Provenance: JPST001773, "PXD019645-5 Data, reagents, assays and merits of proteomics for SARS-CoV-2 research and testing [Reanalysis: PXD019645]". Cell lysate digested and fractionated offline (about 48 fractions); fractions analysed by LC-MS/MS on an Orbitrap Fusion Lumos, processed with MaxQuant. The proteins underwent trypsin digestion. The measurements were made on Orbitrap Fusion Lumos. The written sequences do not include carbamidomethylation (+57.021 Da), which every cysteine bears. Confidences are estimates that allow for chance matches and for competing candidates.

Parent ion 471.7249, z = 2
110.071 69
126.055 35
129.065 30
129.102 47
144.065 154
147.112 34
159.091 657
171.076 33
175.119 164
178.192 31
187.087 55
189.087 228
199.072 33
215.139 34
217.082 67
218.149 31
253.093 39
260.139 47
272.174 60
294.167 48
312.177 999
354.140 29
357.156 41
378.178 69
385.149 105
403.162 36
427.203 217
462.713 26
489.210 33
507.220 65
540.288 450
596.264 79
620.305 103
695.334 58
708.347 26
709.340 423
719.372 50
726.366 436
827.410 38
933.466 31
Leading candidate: DTWLDHR
Probability correct: 0.99
PTMs: none
Elemental formula: C41H59N13O13
Theoretical neutral mass: 941.4355 Da
Matched intensity: 77%
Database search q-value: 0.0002
Stretches of unproven order: none
Interpreted peaks:
y2: 312.177
imm. W: 159.091
y4: 540.288
y5: 726.366
y5-NH3: 709.340
a2: 189.087
y3: 427.203
y1: 175.119
b3-H2O: 385.149
imm. H: 110.071
b2: 217.082
y2-H2O: 294.167
int. DH: 253.093
y6: 827.410
b3: 403.162
b2-H2O: 199.072